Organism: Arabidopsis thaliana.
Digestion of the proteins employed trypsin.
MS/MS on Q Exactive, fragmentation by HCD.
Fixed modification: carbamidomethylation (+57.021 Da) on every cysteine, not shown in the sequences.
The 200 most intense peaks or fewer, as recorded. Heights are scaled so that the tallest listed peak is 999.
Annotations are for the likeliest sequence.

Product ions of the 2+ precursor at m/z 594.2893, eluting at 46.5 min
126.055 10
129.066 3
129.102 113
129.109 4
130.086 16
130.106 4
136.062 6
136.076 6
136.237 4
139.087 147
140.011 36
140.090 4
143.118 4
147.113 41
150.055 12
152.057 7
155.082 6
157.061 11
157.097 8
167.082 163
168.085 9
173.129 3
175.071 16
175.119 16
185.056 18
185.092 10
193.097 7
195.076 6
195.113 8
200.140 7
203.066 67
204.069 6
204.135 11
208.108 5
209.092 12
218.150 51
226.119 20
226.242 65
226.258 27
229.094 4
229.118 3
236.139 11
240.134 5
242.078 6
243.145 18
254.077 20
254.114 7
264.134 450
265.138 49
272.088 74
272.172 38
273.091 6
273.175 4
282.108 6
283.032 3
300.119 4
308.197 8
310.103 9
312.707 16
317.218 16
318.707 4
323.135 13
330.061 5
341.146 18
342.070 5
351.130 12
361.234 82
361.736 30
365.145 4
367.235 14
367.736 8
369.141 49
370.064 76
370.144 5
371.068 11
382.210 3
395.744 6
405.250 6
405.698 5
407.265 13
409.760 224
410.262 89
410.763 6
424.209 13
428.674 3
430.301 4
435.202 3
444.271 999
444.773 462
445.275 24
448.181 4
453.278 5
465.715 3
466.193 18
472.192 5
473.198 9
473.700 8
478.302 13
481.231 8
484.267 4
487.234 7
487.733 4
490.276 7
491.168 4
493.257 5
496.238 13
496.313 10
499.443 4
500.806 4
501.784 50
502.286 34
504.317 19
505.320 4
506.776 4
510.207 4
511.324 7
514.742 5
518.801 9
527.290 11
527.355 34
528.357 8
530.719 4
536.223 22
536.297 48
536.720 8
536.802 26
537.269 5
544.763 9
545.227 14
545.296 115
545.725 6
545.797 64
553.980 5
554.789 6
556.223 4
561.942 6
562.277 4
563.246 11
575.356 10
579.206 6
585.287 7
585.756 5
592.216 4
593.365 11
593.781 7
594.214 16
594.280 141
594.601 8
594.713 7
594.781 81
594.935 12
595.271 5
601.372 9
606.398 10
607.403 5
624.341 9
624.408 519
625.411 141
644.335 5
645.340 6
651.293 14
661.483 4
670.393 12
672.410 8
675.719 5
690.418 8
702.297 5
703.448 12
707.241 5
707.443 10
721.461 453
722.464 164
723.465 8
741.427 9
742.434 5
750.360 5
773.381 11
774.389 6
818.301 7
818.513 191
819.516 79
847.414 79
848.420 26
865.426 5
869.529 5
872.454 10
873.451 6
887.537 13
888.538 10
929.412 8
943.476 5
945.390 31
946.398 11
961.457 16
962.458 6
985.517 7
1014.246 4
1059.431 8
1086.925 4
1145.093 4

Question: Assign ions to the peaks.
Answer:
y1 147.113
y2 218.150
y3 317.218
y4 430.301
y5 527.355
y6 624.408
y6^2 312.707
y7 721.461
y7^2 361.234
y8 818.513
y8^2 409.760
y9 985.517
y9^2 493.257
b2 203.066
b3 370.064
y1-18 129.102
y1-17 130.086
y2-18 200.140
y9-98 887.537
y9-98^2 444.271
y10-98^2 501.784
b2-18 185.056
b3-98 272.088
b4-98 369.141
b5-98 466.193
b6-98 563.246
b8-98 773.381
b9-98 872.454
a2 175.071
a3 342.070
parent-98^2 545.296
parent-18^2 585.287
PP internal 195.113
DS[Phospho] internal 283.032
PPL internal 308.197
PPPL internal 405.250
PPLV internal 407.265
PPLVA internal 478.302
PPPLV internal 504.317
PPPLVA internal 575.356
PPPPLV internal 601.372
y1-18 M+1 130.106
b2 M+1 204.069
b3-98 M+1 273.091
y7^2 M+1 361.736
b4-98 M+1 370.144
b3 M+1 371.068
y8^2 M+1 410.262
y8^2 M+2 410.763
y9-98^2 M+1 444.773
y9-98^2 M+2 445.275
y10-98^2 M+1 502.286
PPPLV internal M+1 505.320
y5 M+1 528.357
parent-98^2 M+1 545.797
y6 M+1 625.411
y7 M+1 722.464
y7 M+2 723.465
b8-98 M+1 774.389
y8 M+1 819.516
b9-98 M+1 873.451
y9-98 M+1 888.538

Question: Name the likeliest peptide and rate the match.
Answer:
#1 SDS[Phospho]PPPPLVAK [very strong, 99%]

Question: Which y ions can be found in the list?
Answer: y1, y2, y3, y4, y5, y6, y7, y8 and y9.